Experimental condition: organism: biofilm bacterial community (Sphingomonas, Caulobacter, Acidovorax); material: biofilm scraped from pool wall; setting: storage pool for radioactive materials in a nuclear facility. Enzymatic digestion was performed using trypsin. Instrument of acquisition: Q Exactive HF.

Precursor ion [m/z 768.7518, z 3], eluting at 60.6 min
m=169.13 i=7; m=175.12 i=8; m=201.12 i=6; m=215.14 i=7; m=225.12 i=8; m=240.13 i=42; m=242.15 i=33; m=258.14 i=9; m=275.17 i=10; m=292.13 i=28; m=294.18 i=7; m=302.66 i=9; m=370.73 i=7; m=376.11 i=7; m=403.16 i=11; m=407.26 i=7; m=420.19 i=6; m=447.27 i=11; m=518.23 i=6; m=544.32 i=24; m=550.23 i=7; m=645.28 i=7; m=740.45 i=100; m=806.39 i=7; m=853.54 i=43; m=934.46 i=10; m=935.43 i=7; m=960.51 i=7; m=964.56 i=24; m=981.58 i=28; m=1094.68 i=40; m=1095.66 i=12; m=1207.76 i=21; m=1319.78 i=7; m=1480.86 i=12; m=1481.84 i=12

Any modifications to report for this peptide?
Negative.

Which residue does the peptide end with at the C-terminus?
That is lysine (K).

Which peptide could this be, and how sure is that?
GSLQYQFGSELLQLPVHLFK (very strong)

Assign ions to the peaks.
y2 294.18, y3 407.26, y4 544.32, y6 740.45, y6++ 370.73, y7 853.54, y8 981.58, y9 1094.68, y10 1207.76, y13 1480.86, b3 258.14, y8-NH3 964.56, y11-NH3 1319.78, b3-H2O 240.13, b7-H2O 806.39, int SL 201.12, int LQ 242.15, int QY 292.13, int QYQ 420.19, int LPVH 447.27

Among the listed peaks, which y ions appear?
y2, y3, y4, y6, y7, y8, y9, y10 and y13.

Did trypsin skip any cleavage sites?
No.

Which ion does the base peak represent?
You are looking at y6 at m/z 740.45, which corresponds to the last 6 residues (PVHLFK), charge 1+.